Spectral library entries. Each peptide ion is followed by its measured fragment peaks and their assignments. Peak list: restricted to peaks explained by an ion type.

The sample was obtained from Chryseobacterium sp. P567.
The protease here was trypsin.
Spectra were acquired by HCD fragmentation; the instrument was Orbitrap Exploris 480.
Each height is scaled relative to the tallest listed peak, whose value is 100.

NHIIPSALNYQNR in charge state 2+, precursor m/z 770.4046
110.071	8	Imm-H
175.119	6	y1
223.155	2	internal-HI-CO
224.114	6	a2
235.082	32	b2-NH3
251.150	1	internal-HI
252.109	87	b2
256.129	2	internal-PSA
272.135	1	y2-NH3
337.198	1	a3
347.182	7	b3-H2O
348.166	11	b3-NH3
364.234	2	internal-HII
365.193	55	b3
461.249	2	b4-NH3
478.276	5	b4
483.256	2	internal-PSALN
580.282	2	y4
646.319	2	internal-PSALNY
677.299	2	y5-NH3
694.326	2	y5
807.410	2	y6
878.447	2	y7
965.478	4	y8
1044.522	3	y9-H2O
1045.507	7	y9-NH3
1062.531	100	y9
1157.607	1	y10-H2O
1158.585	3	y10-NH3
1175.615	36	y10
1288.699	18	y11
Certainty: confident

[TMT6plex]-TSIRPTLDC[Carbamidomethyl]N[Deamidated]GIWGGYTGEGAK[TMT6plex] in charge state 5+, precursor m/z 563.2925
133.043	7	Imm-C(cam)
136.076	57	Imm-Y
141.066	3	internal-TG-H2O
159.078	8	internal-TG
159.092	61	Imm-W
187.071	11	internal-GE
224.160	10	y2++
230.170	20	whole tag
244.108	5	internal-WG
278.113	4	internal-GGY
301.130	9	internal-WGG
344.222	4	b4++
376.276	100	y1
379.161	4	internal-GGYT
447.313	25	y2
499.813	7	b7++
504.334	70	y3
557.327	49	b8++
615.368	4	y4-H2O
633.377	9	y4
637.343	16	b9++
690.398	22	y5
694.856	38	b10++
723.366	97	b11++
770.903	5	b12-H2O++
779.908	41	b12++
791.444	13	y6
872.947	5	b13++
873.448	6	b13++ 13C
901.457	5	b14++
929.969	19	b15++
1011.509	4	b16++
1068.551	4	y9
1445.720	5	b11
Certainty: confident

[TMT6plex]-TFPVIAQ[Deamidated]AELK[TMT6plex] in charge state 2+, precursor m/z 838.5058
120.081	100	Imm-F
197.128	7	internal-PV
230.170	81	whole tag
272.125	6	internal-AQ[Deamidated]A
303.223	14	a1
331.218	57	b1
376.276	51	y1
450.292	24	a2
460.276	13	b2-H2O
478.286	66	b2
489.360	30	y2
618.404	15	y3
646.414	9	a4
674.407	25	b4
689.439	27	y4
787.490	21	b5
818.481	20	y5
829.500	13	parent-H2O++
858.530	12	b6
889.519	34	y6
987.570	13	b7
1002.602	20	y7
1058.604	10	b8
1187.651	16	b9
1198.725	62	y9
1345.796	15	y10
Certainty: confident

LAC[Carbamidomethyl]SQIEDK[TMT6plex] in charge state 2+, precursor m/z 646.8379
133.043	62	Imm-C(cam)
157.133	14	a2
185.128	17	b2
198.087	2	internal-SQ-H2O
204.080	3	internal-AC[Carbamidomethyl]-CO
216.098	9	internal-SQ
220.075	6	internal-C[Carbamidomethyl]S-CO
230.059	3	internal-C[Carbamidomethyl]S-H2O
230.170	23	whole tag
232.075	10	internal-AC[Carbamidomethyl]
248.070	8	internal-C[Carbamidomethyl]S
311.171	3	internal-SQI-H2O
317.164	4	a3
329.182	4	internal-SQI
345.159	19	b3
358.118	12	internal-C[Carbamidomethyl]SQ-H2O
376.129	19	internal-C[Carbamidomethyl]SQ
376.276	55	y1
422.243	4	y5-H2O++
432.191	3	b4
447.165	3	internal-AC[Carbamidomethyl]SQ
489.213	3	internal-C[Carbamidomethyl]SQI
491.302	41	y2
542.239	2	b5-H2O
560.249	5	b5
602.335	12	y3-H2O
620.345	100	y3
715.419	2	y4-H2O
733.429	75	y4
843.475	5	y5-H2O
844.460	14	y5-NH3
861.486	16	y5
930.512	3	y6-H2O
931.496	3	y6-NH3
948.519	37	y6
1108.550	8	y7
1179.586	2	y8
Certainty: confident

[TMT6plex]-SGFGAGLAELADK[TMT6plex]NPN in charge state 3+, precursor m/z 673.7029
133.061	5	y1
185.128	3	internal-LA
201.087	15	internal-AE
212.103	3	y2-H2O
213.087	8	y2-NH3
230.113	58	y2
230.170	44	whole tag
317.202	3	b1
327.129	4	y3-NH3
344.156	6	y3
374.223	3	b2
444.313	3	internal-K[TMT6plex]N-CO
472.308	9	internal-K[TMT6plex]N
473.291	5	internal-DK[TMT6plex]
493.297	2	a3
521.292	6	b3
544.329	7	internal-ADK[TMT6plex]
578.313	14	b4
587.334	9	internal-DK[TMT6plex]N
621.356	4	a5
649.350	15	b5
658.371	14	internal-ADK[TMT6plex]N
678.378	2	a6
684.388	3	y4-NH3
701.414	11	y4
706.372	100	b6
791.461	10	a7
799.413	6	y5-NH3
816.440	18	y5
819.455	38	b7
838.473	9	b13++
870.452	7	y6-NH3
887.477	21	y6
890.491	20	b8
895.495	17	b14++
983.535	3	y7-NH3
991.538	5	a9
1000.561	6	y7
1019.535	33	b9
1132.617	3	b10
1318.685	8	b12
Certainty: confident